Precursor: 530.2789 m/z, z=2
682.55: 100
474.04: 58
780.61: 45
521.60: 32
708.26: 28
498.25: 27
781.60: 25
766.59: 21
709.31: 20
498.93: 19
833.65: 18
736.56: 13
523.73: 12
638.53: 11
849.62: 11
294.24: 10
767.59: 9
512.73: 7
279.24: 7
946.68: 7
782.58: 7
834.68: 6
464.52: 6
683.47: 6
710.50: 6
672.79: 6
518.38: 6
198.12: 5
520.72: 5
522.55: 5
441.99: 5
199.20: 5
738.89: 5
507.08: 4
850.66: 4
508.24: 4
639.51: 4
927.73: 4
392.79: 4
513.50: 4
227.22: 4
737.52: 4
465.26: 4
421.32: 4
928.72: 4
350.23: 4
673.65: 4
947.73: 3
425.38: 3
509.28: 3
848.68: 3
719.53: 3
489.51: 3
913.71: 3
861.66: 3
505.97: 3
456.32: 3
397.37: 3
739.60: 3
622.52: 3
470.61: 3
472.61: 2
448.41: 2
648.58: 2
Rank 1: IPINVNDM(ox)K (0.98)
Modified residues: oxidation on M8 | Elemental formula: C45H78N12O15S | Calculated mass: 1058.5430 Da | Intensity explained: 28% | Bond coverage: 6 of 8 | Precursor neutral mass: 1058.543 Da
Assigned peaks: 294.24 [y2]; 622.52 [y5]; 736.56 [y6]; 849.62 [y7]; 946.68 [y8]; 474.04 [y8²⁺]; 766.59 [b7]; 913.71 [b8]; 719.53 [y6-NH3]; 421.32 [b4-NH3]; 521.60 [p-H2O²⁺]; 737.52 [y6+i]; 767.59 [b7+i]; 850.66 [y7+i]; 947.73 [y8+i]

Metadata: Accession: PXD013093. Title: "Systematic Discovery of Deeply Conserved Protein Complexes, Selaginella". Taxonomy: Selaginella moellendorffii. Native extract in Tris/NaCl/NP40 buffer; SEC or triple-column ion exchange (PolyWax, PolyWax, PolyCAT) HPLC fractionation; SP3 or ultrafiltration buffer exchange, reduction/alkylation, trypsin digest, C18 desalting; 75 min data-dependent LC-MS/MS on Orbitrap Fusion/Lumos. Sample details: run type: fraction series; material: green tissue; extract: native protein extract, size exclusion chromatography; fraction: SEC fraction 20. Digested with trypsin. For these measurements the instrument was Orbitrap Fusion Lumos. Fragment tolerance: 0.5 m/z.